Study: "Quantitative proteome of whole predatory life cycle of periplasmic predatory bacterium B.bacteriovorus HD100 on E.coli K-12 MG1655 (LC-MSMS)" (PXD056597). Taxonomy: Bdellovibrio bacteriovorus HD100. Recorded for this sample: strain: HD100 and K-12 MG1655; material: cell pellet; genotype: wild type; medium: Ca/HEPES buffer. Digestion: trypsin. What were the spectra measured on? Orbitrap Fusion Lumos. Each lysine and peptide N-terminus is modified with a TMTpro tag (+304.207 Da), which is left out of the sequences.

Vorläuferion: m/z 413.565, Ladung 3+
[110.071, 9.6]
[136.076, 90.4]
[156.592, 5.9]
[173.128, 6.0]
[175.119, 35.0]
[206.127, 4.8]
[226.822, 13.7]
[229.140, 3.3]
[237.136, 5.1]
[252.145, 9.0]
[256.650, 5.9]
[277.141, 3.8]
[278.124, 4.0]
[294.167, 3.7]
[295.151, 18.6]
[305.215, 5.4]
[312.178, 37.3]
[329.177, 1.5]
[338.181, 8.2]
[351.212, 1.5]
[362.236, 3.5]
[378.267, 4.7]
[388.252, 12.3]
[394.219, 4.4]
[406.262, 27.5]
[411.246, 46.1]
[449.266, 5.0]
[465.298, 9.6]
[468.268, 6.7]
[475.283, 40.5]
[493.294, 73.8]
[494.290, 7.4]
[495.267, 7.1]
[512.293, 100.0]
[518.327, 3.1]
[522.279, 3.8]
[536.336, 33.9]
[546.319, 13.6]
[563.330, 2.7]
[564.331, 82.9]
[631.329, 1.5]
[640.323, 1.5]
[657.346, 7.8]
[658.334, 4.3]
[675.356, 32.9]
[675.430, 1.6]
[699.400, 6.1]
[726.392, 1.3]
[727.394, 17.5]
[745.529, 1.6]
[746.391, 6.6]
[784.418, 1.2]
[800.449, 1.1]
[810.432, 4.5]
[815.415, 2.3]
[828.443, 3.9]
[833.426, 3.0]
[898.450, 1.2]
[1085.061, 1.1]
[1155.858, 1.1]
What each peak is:
* 175.119 = y1 +R
* 312.178 = y2 +H
* 156.592 = y2^2
* 411.246 = y3 +V
* 206.127 = y3^2
* 512.293 = y4 +T
* 256.650 = y4^2
* 675.356 = y5 +Y
* 338.181 = y5^2
* 746.391 = y6 +A
* 833.426 = y7 +S
* 406.262 = b1 +T
* 493.294 = b2 +S
* 564.331 = b3 +A
* 727.394 = b4 +Y
* 828.443 = b5 +T
* 294.167 = y2-H2O
* 295.151 = y2-NH3
* 394.219 = y3-NH3
* 495.267 = y4-NH3
* 657.346 = y5-H2O
* 658.334 = y5-NH3
* 329.177 = y5-H2O^2
* 815.415 = y7-H2O
* 475.283 = b2-H2O
* 546.319 = b3-H2O
* 810.432 = b5-H2O
* 378.267 = a1
* 465.298 = a2
* 536.336 = a3
* 699.400 = a4
* 800.449 = a5
* 237.136 = internal-VH
* 110.071 = H immonium
* 136.076 = Y immonium
* 305.215 = tag ion
Possible peptides:
#1 TSAYTVHR (confidence 99%)
Modified residues: only the fixed ones
Formula: C48[13C]7H88N14[15N]2O16
Calculated mass: 1237.6740 Da
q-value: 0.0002
Neutral mass: 1237.673 Da
Order not fixed by the main ion series: none